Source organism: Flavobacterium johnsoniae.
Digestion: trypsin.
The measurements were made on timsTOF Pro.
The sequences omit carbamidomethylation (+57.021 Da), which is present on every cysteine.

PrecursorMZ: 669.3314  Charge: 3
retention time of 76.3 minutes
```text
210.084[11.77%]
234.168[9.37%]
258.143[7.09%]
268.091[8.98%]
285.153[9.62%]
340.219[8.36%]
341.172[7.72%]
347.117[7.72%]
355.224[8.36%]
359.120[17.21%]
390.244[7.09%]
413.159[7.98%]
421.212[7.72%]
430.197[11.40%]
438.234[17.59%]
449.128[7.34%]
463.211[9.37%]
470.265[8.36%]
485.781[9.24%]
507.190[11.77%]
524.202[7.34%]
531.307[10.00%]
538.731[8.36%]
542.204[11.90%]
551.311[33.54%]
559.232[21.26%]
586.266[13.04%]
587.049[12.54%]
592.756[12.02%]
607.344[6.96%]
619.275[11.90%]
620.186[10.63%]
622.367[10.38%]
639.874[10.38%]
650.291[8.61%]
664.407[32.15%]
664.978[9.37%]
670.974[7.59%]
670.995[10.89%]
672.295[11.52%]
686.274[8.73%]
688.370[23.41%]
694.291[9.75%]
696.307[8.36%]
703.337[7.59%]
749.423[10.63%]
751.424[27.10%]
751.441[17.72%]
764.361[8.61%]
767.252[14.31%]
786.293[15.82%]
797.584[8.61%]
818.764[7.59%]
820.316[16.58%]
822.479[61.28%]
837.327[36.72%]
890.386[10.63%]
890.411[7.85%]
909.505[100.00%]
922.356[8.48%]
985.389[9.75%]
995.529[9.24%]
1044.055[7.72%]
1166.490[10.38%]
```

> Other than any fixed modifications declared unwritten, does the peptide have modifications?
No.

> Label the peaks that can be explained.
[(909.505, "y8"), (822.479, "y7"), (837.327, "b7"), (551.311, "y4"), (664.407, "y5"), (559.232, "b5"), (751.441, "y6"), (438.234, "y3"), (359.120, "internal-DNE"), (542.204, "b5-NH3"), (430.197, "b4"), (1166.490, "b10-H2O"), (413.159, "b4-NH3"), (421.212, "y3-NH3"), (258.143, "y2-NH3")]

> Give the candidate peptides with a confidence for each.
TVDNEYDFLSASLIYQK
Probability correct: 99%
Close rivals: -

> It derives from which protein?
TonB-dependent receptor (BKM63_08410, A0A1J7BW44), residues 832 to 848; number of other genes with the same peptide: 1.

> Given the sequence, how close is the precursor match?
Using the theoretical m/z of 669.3300, one obtains an error of +2.2 ppm.